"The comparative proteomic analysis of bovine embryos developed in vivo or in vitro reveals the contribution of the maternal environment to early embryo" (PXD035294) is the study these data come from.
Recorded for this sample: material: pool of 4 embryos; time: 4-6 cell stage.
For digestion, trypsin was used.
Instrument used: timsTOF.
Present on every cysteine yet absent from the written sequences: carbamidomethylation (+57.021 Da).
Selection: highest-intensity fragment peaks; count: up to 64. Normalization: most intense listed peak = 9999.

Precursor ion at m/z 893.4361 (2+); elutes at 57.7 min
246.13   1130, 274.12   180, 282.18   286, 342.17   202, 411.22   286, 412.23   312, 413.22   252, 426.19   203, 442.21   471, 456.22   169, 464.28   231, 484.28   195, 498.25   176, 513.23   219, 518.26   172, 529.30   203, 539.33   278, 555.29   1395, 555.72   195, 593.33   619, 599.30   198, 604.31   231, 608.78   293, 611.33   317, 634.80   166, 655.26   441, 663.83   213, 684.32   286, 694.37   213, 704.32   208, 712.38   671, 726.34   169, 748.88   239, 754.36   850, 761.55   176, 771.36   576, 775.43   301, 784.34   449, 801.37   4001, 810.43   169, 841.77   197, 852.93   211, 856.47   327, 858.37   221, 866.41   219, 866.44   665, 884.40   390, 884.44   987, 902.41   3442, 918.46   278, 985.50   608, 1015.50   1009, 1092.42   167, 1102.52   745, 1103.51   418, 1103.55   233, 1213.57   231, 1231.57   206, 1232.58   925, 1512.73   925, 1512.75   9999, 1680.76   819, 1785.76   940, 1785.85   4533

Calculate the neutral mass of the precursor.
1784.858 Da = 2 × (m/z − 1.00728).

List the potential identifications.
CIPALESITPANEDQK
Confidence in the match: 99%
Other contenders: none found

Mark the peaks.
| m/z | ion |
|---|---|
| 246.13 | a2 |
| 274.12 | b2 |
| 282.18 | internal-IPA |
| 442.21 | b4 |
| 555.29 | b5 |
| 655.26 | internal-PANEDQ |
| 663.83 | y12-H2O++ |
| 684.32 | b6 |
| 704.32 | y6 |
| 771.36 | b7 |
| 784.34 | y7-NH3 |
| 801.37 | y7 |
| 866.44 | b8-H2O |
| 884.40 | y8-H2O |
| 884.44 | b8 |
| 902.41 | y8 |
| 985.50 | b9 |
| 1015.50 | y9 |
| 1102.52 | y10 |
| 1213.57 | y11-H2O |
| 1231.57 | y11 |
| 1512.75 | y14 |
| 1785.85 | p |

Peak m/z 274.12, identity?
The peak at m/z 274.12 is b2: the first 2 residues (CI), charge 1+.

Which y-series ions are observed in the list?
y6, y7, y8, y9, y10, y11 and y14.